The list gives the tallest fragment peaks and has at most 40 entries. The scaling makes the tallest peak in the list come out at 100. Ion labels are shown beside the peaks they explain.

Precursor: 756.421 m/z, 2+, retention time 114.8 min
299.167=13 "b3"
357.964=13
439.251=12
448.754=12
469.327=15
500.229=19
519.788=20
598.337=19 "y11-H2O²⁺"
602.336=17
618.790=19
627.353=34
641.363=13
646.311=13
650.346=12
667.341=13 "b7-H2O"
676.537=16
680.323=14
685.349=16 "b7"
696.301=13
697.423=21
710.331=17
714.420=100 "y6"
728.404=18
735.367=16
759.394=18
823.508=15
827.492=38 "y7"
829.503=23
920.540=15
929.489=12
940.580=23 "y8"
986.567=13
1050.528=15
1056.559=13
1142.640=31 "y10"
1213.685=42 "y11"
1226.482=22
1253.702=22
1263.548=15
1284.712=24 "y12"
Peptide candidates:
1. NLAADSLLPSLLER - good, 90%
Cleavages seen: 6 of 13 | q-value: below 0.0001 | Protein's organism: Homo sapiens | Observed mass: 1510.827 Da | Order not shown by the fragments: N1-L2, D5-S6, P9-R14

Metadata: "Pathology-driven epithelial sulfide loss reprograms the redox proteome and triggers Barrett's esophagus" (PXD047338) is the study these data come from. Sample source (organism): Homo sapiens. Sample conditions: material: esophageal biopsy. Enzymatic digestion was performed using trypsin. The spectra were recorded on timsTOF Pro 2.